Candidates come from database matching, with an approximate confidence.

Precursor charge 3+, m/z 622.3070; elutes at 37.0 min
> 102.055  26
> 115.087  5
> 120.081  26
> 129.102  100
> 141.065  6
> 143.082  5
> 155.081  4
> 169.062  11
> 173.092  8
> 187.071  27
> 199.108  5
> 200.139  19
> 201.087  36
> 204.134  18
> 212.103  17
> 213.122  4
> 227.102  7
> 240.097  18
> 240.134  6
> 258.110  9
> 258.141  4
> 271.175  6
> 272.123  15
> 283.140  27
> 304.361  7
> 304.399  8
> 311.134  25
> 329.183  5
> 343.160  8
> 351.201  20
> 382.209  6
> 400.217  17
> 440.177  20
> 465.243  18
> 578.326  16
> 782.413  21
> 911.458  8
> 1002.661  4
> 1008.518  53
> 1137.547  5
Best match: LANEGAETAPEGFLNFGK
Probability correct: 90%
Calculated monoisotopic mass: 1863.9003 Da; Precursor mass error: -0.6 ppm; Explained intensity: 48%; Cleavages seen: 7 of 17; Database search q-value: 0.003; Protein match: Uncharacterized protein (PCOR1329_LOCUS65739, A0ABN9WEK3); Location: 146-163; Neutral mass: 1863.899 Da; Specificity: one end was not made by the enzyme; Order taken from the database: L1-A9, G12-F13, G17-K18
Peaks accounted for: 102.055 immonium E, 120.081 immonium F, 129.102 y1-H2O, 204.134 y2, 271.175 a3, 351.201 y3, 465.243 y4, 578.326 y5, 782.413 y7, 911.458 y8, 1008.518 y9

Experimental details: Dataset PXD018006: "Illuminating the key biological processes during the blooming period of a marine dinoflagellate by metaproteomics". The sample comes from Prorocentrum donghaiense. Recorded for this sample: material: cells (field phytoplankton); setting: coastal sea, dinoflagellate bloom area; extract: tryptic peptides, high-pH reversed-phase fraction. Proteolysis: trypsin. Spectra from Q Exactive HF, fragmentation method HCD.